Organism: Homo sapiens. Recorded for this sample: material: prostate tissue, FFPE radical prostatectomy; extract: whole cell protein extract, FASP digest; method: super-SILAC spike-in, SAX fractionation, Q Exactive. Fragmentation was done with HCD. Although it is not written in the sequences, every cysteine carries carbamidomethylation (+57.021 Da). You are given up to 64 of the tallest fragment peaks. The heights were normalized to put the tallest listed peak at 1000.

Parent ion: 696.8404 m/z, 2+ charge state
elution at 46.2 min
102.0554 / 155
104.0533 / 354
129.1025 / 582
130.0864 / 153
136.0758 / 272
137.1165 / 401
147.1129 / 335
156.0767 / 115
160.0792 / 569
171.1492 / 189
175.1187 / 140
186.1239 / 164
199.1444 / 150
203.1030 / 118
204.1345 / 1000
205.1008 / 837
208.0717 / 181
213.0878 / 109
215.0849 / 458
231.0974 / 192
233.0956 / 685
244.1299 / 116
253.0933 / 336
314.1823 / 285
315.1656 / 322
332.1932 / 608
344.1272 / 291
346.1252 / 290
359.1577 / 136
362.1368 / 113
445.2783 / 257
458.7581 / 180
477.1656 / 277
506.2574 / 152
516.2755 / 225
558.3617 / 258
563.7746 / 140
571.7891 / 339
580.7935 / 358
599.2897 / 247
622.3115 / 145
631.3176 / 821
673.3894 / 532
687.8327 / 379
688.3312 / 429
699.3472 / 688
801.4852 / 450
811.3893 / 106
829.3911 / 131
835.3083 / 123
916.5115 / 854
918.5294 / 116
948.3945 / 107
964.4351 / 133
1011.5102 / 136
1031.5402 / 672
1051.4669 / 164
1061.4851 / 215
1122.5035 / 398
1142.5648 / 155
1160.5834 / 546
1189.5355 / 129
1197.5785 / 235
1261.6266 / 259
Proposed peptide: MTEDN[+0.9840]KDLIQGK
Probability correct: 0.99
Mods: deamidation on N5; Molecular formula: C57H97N15O23S; Calculated mass: 1391.6602 Da; Mass error: +4.3 ppm; Bonds covered: 11 of 11; Organism: Homo sapiens; Measured neutral mass: 1391.666 Da; Residues the ladder does not order: none
Interpreted peaks: 102.0554 (immonium E); 104.0533 (immonium M); 129.1025 (y1-H2O); 130.0864 (y1-NH3); 147.1129 (y1); 186.1239 (y2-H2O); 203.1030 (TE-CO internal); 204.1345 (y2); 205.1008 (a2); 213.0878 (TE-H2O internal); 215.0849 (b2-H2O); 231.0974 (TE internal); 233.0956 (b2); 244.1299 (N[+0.9840]K internal); 314.1823 (y3-H2O); 315.1656 (y3-NH3); 332.1932 (y3); 344.1272 (b3-H2O); 346.1252 (TED internal); 359.1577 (DN[+0.9840]K internal); 362.1368 (b3); 445.2783 (y4); 458.7581 (y8 2+); 477.1656 (b4); 516.2755 (y9 2+); 558.3617 (y5); 571.7891 (y10-H2O 2+); 580.7935 (y10 2+); 622.3115 (y11-H2O 2+); 631.3176 (y11 2+); 673.3894 (y6); 687.8327 (p-H2O 2+); 688.3312 (p-NH3 2+); 801.4852 (y7); 835.3083 (b7); 916.5115 (y8); 948.3945 (b8); 1031.5402 (y9); 1061.4851 (b9); 1142.5648 (y10-H2O); 1160.5834 (y10); 1189.5355 (b10); 1261.6266 (y11)